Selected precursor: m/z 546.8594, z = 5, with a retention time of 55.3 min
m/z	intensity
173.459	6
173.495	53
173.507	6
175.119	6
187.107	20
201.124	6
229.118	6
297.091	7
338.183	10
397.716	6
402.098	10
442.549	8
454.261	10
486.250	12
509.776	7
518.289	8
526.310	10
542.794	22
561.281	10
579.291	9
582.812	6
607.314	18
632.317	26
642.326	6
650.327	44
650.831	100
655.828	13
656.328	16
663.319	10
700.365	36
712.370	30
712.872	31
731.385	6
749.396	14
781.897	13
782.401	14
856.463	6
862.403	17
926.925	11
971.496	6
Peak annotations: 175.119 (y1 +R), 526.310 (y4 +HTI), 856.463 (y7 +SDK), 971.496 (y8 +D), 486.250 (y8 2+), 542.794 (y9 2+ +L), 607.314 (y10 2+ +E), 650.831 (y11 2+ +S), 700.365 (y12 2+ +V), 781.897 (y13 2+ +Y), 862.403 (y14 2+ +C[Carboxymethyl]), 926.925 (y15 2+ +E), 338.183 (b3 +VHT), 579.291 (b6 +PSG), 650.327 (b7 +A), 749.396 (b8 +V), 561.281 (b6-H2O), 632.317 (b7-H2O), 731.385 (b8-H2O), 187.107 (internal-VS), 201.124 (internal-VE-CO), 229.118 (internal-VE), 782.401 (y13 2+ 13C)
Proposed sequence: VHTPSGAVEEC[Carboxymethyl]YVSELDSDKHTIR
Confidence: 0.98
Error: +0.1 ppm
Intensity explained: 64%
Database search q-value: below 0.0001
Neutral mass: 2729.261 Da

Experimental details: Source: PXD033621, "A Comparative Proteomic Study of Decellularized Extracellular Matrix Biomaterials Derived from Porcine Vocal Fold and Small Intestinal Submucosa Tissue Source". Source species: Sus scrofa. The proteins underwent trypsin digestion. Measurements were performed with Orbitrap Fusion as the instrument.